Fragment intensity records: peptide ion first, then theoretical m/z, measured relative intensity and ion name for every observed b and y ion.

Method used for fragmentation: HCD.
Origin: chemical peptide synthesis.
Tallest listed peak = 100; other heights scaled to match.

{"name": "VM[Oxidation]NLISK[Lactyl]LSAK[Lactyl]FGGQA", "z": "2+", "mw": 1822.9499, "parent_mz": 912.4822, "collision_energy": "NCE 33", "peaks": [[218.114, 27, "y2"], [247.111, 41, "b2"], [275.135, 22, "y3"], [332.156, 13, "y4"], [361.154, 71, "b3"], [474.238, 100, "b4"], [479.225, 59, "y5"], [587.322, 37, "b5"], [673.373, 4, "b11 2+"], [674.354, 10, "b6"], [679.341, 28, "y6"], [750.378, 3, "y7"], [837.410, 8, "y8"], [874.470, 29, "b7"], [950.494, 7, "y9"], [987.554, 19, "b8"], [1074.586, 4, "b9"], [1145.623, 9, "b10"], [1237.642, 5, "y11"], [1345.740, 10, "b11"]]}

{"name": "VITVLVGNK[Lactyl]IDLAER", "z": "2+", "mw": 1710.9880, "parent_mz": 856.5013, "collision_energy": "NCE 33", "peaks": [[175.119, 21, "y1"], [213.160, 100, "b2"], [304.162, 5, "y2"], [314.207, 26, "b3"], [375.199, 5, "y3"], [413.276, 13, "b4"], [488.283, 14, "y4"], [526.360, 5, "b5"], [603.310, 8, "y5"], [650.367, 4, "y11 2+"], [916.510, 5, "y7"], [1030.553, 10, "y8"], [1087.574, 51, "y9"], [1186.643, 34, "y10"], [1299.727, 18, "y11"]]}

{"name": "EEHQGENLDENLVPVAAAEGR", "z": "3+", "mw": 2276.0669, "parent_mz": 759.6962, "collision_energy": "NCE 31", "peaks": [[175.119, 22, "y1"], [181.095, 3, "y3 2+"], [232.140, 8, "y2"], [252.132, 2, "y5 2+"], [259.092, 3, "b2"], [337.185, 4, "y7 2+"], [385.711, 11, "y8 2+"], [396.151, 1, "b3"], [432.220, 6, "y4"], [435.246, 5, "y9 2+"], [503.257, 3, "y5"], [524.210, 2, "b4"], [526.718, 4, "b9 2+"], [574.294, 18, "y6"], [581.231, 3, "b5"], [591.239, 4, "b10 2+"], [613.330, 5, "y12 2+"], [648.260, 7, "b11 2+"], [673.363, 5, "y7"], [704.802, 3, "b12 2+"], [710.274, 3, "b6"], [770.416, 100, "y8"], [824.317, 9, "b7"], [848.929, 1, "y16 2+"], [869.484, 12, "y9"], [887.916, 1, "b16 2+"], [1052.428, 4, "b9"], [1096.611, 1, "y11"], [1181.471, 5, "b10"], [1295.513, 3, "b11"], [1408.598, 6, "b12"], [1507.666, 7, "b13"]]}

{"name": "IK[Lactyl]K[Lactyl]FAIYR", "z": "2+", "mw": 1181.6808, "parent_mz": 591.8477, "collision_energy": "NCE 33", "peaks": [[175.119, 13, "y1"], [314.207, 20, "b2"], [338.182, 10, "y2"], [435.248, 2, "y6 2+"], [451.266, 8, "y3"], [514.324, 7, "b3"], [522.303, 19, "y4"], [535.306, 16, "y7 2+"], [661.392, 1, "b4"], [669.372, 56, "y5"], [732.429, 2, "b5"], [869.488, 100, "y6"], [1069.604, 27, "y7"]]}

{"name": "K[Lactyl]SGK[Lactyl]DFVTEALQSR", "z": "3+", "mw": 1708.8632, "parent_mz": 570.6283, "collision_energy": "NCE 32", "peaks": [[173.092, 2, "b3 2+"], [175.119, 91, "y1"], [195.608, 1, "y3 2+"], [252.150, 7, "y4 2+"], [262.151, 13, "y2"], [273.150, 1, "b4 2+"], [288.155, 6, "b2"], [330.664, 8, "b5 2+"], [345.177, 8, "b3"], [352.190, 1, "y6 2+"], [390.210, 32, "y3"], [402.714, 3, "y7 2+"], [404.198, 3, "b6 2+"], [453.732, 2, "b7 2+"], [503.294, 36, "y4"], [545.293, 6, "b4"], [568.777, 1, "b9 2+"], [574.331, 49, "y5"], [660.320, 34, "b5"], [703.373, 100, "y6"], [755.381, 1, "y13 2+"], [804.421, 56, "y7"], [807.388, 23, "b6"], [903.489, 4, "y8"], [906.457, 11, "b7"], [1050.558, 1, "y9"], [1136.547, 1, "b9"], [1207.584, 1, "b10"]]}

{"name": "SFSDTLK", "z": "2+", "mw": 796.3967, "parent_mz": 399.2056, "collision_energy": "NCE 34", "peaks": [[147.113, 63, "y1"], [235.108, 14, "b2"], [260.197, 32, "y2"], [322.140, 1, "b3"], [361.245, 32, "y3"], [476.271, 12, "y4"], [563.304, 100, "y5"], [710.372, 10, "y6"]]}

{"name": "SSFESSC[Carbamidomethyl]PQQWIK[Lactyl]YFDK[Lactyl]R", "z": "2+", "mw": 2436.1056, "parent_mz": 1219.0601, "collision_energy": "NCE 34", "peaks": [[175.119, 25, "y1"], [322.140, 5, "b3"], [375.235, 100, "y2"], [451.182, 12, "b4"], [490.262, 19, "y3"], [538.214, 5, "b5"], [637.330, 24, "y4"], [800.394, 42, "y5"], [1000.510, 61, "y6"], [1113.594, 30, "y7"], [1299.673, 35, "y8"], [1427.732, 15, "y9"], [1652.843, 61, "y11"]]}